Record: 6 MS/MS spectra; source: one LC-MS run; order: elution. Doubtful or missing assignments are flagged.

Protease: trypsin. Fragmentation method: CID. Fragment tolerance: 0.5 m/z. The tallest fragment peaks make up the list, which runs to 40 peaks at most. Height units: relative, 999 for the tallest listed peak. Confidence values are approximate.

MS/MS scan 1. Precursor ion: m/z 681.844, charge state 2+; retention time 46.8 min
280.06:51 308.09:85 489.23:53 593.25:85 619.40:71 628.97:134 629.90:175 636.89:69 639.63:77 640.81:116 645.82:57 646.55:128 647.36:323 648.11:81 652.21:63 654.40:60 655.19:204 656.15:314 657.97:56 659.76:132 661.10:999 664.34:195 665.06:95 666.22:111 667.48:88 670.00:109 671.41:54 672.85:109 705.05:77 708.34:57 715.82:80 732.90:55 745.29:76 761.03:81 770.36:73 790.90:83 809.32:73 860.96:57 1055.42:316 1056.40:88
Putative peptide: (cam)-HIVTFDGQNFK 25%; or H(cam)IVTFDGQNFK 10%
The site of the modification is ambiguous.
Precursor neutral mass: 1361.673 Da
Peak assignments, taking the likeliest candidate:
280.06 51 a2
308.09 85 b2
489.23 53 ?
593.25 85 y5
619.40 71 ?
628.97 134 ?
629.90 175 ?
636.89 69 ?
639.63 77 ?
640.81 116 ?
645.82 57 ?
646.55 128 ?
647.36 323 ?
648.11 81 ?
652.21 63 ?
654.40 60 ?
655.19 204 b5
656.15 314 ?
657.97 56 ?
659.76 132 ?
661.10 999 ?
664.34 195 ?
665.06 95 ?
666.22 111 ?
667.48 88 ?
670.00 109 ?
671.41 54 ?
672.85 109 precursor-H2O^2+
705.05 77 ?
708.34 57 y6
715.82 80 ?
732.90 55 ?
745.29 76 ?
761.03 81 ?
770.36 73 b6
790.90 83 ?
809.32 73 b7-H2O
860.96 57 ?
1055.42 316 y9
1056.40 88 y9 isotope

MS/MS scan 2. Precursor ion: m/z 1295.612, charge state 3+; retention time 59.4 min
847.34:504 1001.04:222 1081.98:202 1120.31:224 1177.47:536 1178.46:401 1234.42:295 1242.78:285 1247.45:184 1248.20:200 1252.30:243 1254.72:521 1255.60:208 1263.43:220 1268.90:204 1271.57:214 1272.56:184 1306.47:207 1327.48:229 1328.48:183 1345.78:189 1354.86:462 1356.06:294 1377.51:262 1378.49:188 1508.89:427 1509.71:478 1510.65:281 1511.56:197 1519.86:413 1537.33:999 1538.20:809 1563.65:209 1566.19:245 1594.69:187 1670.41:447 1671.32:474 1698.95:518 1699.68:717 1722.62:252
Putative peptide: SGGASEPLLPH(cam)QPSLETQLYC(cam)GQAEGGSEGPSTSGTLK 20%; or (cam)-SGGASEPLLPHQPSLETQLYC(cam)GQAEGGSEGPSTSGTLK 5%; or SGGASEPLLPHQPSLE(cam)TQLYC(cam)GQAEGGSEGPSTSGTLK 5%; or SGGASE(cam)PLLPHQPSLETQLYC(cam)GQAEGGSEGPSTSGTLK 5%
The site of the modification is ambiguous.
Precursor neutral mass: 3883.814 Da
Peak assignments, taking the likeliest candidate:
847.34 504 y9
1001.04 222 ?
1081.98 202 b20^2+
1120.31 224 y12
1177.47 536 y13
1178.46 401 y13 isotope
1234.42 295 ?
1242.78 285 ?
1247.45 184 y36^3+
1248.20 200 ?
1252.30 243 ?
1254.72 521 b23^2+
1255.60 208 ?
1263.43 220 ?
1268.90 204 ?
1271.57 214 ?
1272.56 184 ?
1306.47 207 y14
1327.48 229 y26^2+
1328.48 183 ?
1345.78 189 ?
1354.86 462 b25^2+
1356.06 294 ?
1377.51 262 y15
1378.49 188 y15 isotope
1508.89 427 ?
1509.71 478 ?
1510.65 281 ?
1511.56 197 ?
1519.86 413 b29^2+
1537.33 999 y29^2+
1538.20 809 ?
1563.65 209 ?
1566.19 245 ?
1594.69 187 ?
1670.41 447 ?
1671.32 474 ?
1698.95 518 y32^2+
1699.68 717 ?
1722.62 252 y18

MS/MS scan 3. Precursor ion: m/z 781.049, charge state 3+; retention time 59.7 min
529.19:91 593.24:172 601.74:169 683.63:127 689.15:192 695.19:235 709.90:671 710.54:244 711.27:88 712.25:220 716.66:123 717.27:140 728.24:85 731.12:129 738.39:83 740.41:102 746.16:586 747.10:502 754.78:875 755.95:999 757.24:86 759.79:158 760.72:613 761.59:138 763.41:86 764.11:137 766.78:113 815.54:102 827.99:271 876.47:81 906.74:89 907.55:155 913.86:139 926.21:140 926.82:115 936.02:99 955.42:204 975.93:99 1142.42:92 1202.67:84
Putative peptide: no confident match
Precursor neutral mass: 2340.125 Da

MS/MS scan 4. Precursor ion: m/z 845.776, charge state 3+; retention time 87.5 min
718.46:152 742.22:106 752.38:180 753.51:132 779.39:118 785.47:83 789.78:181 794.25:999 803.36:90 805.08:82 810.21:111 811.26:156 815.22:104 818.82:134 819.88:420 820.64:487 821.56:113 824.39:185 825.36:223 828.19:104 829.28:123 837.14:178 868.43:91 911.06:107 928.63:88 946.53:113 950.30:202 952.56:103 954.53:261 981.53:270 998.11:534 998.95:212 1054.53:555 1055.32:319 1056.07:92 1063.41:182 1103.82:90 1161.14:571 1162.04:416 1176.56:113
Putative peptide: TIGGVISSPELAEDLTGTEILLER, carrying a sodium ion in place of a proton (+21.982 Da) at an undetermined site 40%
Precursor neutral mass: 2534.306 Da
Peak assignments:
718.46 152 ?
742.22 106 b15^2+
752.38 180 ?
753.51 132 ?
779.39 118 ?
785.47 83 ?
789.78 181 ?
794.25 999 y6
803.36 90 ?
805.08 82 ?
810.21 111 ?
811.26 156 ?
815.22 104 ?
818.82 134 ?
819.88 420 ?
820.64 487 b17^2+
821.56 113 ?
824.39 185 ?
825.36 223 ?
828.19 104 ?
829.28 123 ?
837.14 178 ?
868.43 91 ?
911.06 107 y16^2+
928.63 88 ?
946.53 113 ?
950.30 202 ?
952.56 103 y8
954.53 261 y17^2+
981.53 270 ?
998.11 534 y18^2+
998.95 212 ?
1054.53 555 b11 or y19^2+
1055.32 319 ?
1056.07 92 ?
1063.41 182 ?
1103.82 90 ?
1161.14 571 y22^2+
1162.04 416 ?
1176.56 113 ?

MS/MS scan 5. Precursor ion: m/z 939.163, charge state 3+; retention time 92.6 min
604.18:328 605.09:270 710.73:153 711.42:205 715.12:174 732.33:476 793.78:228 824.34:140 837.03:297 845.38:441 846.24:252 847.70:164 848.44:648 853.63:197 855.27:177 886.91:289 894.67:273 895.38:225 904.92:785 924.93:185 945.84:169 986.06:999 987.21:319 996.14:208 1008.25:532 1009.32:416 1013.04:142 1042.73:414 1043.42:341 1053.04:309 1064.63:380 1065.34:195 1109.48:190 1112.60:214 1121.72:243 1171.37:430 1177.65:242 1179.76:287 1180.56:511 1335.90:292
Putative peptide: LGSLSPGVLDGLSQLQELYLQNN(deam)DLK 45%; or LGSLSPGVLDGLSQLQELYLQN(deam)NDLK 35%
The site of the modification is ambiguous.
Precursor neutral mass: 2814.467 Da
Peak assignments, taking the likeliest candidate:
604.18 328 y5
605.09 270 ?
710.73 153 ?
711.42 205 b8
715.12 174 ?
732.33 476 y6
793.78 228 ?
824.34 140 b9
837.03 297 ?
845.38 441 y7
846.24 252 y7 isotope
847.70 164 ?
848.44 648 b17^2+
853.63 197 ?
855.27 177 ?
886.91 289 ?
894.67 273 ?
895.38 225 ?
904.92 785 b18^2+
924.93 185 ?
945.84 169 ?
986.06 999 b19^2+
987.21 319 ?
996.14 208 ?
1008.25 532 y8
1009.32 416 y8 isotope
1013.04 142 ?
1042.73 414 b20^2+
1043.42 341 ?
1053.04 309 y18^2+
1064.63 380 ?
1065.34 195 ?
1109.48 190 b12
1112.60 214 ?
1121.72 243 y9
1171.37 430 ?
1177.65 242 ?
1179.76 287 y21^2+
1180.56 511 ?
1335.90 292 ?

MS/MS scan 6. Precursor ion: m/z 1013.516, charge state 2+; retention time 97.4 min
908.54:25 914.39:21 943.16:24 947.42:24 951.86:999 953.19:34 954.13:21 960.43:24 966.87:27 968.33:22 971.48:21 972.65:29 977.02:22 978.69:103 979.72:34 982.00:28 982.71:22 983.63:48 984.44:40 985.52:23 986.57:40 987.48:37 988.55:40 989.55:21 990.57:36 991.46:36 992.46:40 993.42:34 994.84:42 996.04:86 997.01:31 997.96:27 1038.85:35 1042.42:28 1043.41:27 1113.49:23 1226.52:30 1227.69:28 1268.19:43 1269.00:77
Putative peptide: (cam)-NNAASEGVLASFFNSLLSK 35%
Precursor neutral mass: 2025.017 Da
Peak assignments:
908.54 25 ?
914.39 21 ?
943.16 24 ?
947.42 24 ?
951.86 999 ?
953.19 34 ?
954.13 21 ?
960.43 24 ?
966.87 27 ?
968.33 22 ?
971.48 21 ?
972.65 29 ?
977.02 22 ?
978.69 103 ?
979.72 34 ?
982.00 28 ?
982.71 22 ?
983.63 48 ?
984.44 40 ?
985.52 23 ?
986.57 40 ?
987.48 37 ?
988.55 40 ?
989.55 21 ?
990.57 36 ?
991.46 36 ?
992.46 40 ?
993.42 34 ?
994.84 42 ?
996.04 86 ?
997.01 31 ?
997.96 27 ?
1038.85 35 ?
1042.42 28 y9
1043.41 27 ?
1113.49 23 y10
1226.52 30 y11
1227.69 28 y11 isotope
1268.19 43 ?
1269.00 77 ?